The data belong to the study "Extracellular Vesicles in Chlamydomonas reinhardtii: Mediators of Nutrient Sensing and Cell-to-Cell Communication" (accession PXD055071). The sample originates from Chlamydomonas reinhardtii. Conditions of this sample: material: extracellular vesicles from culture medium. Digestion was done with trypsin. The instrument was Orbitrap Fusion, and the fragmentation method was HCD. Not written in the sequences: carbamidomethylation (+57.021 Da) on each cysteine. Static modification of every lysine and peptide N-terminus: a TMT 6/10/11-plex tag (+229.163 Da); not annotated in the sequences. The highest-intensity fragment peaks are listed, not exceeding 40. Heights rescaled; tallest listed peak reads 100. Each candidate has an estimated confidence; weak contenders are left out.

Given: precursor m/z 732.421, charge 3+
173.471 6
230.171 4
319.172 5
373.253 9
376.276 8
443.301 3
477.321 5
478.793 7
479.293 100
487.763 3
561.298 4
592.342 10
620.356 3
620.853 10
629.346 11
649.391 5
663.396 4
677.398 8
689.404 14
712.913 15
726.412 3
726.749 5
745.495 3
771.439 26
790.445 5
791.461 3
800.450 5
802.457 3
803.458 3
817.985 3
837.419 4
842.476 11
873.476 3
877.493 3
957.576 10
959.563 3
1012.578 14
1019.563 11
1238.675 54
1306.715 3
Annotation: 230.171 -> whole tag, 319.172 -> y3, 373.253 -> b3++, 479.293 -> b5++, 561.298 -> y5, 592.342 -> b7++, 620.853 -> b8++, 677.398 -> b9++, 712.913 -> b10++, 726.412 -> parent-H2O+++, 726.749 -> parent-NH3+++, 745.495 -> b3, 771.439 -> y7, 817.985 -> b12++, 842.476 -> y8, 957.576 -> b5, 1012.578 -> y10, 1238.675 -> y12
Candidates:
1) KASPDPEGLAPLLEGSR | 99%
Mods: only the fixed ones
Share of listed intensity explained: 72%
Bond coverage: 8 of 16
Protein match: Uncharacterized protein (CHLRE_16g695050v5, A0A2K3CS97)
Species: Chlamydomonas reinhardtii
Residues whose order the peaks leave open: K1-S3, P4-D5, P6-E7, P11-L12, L13-E14, G15-R17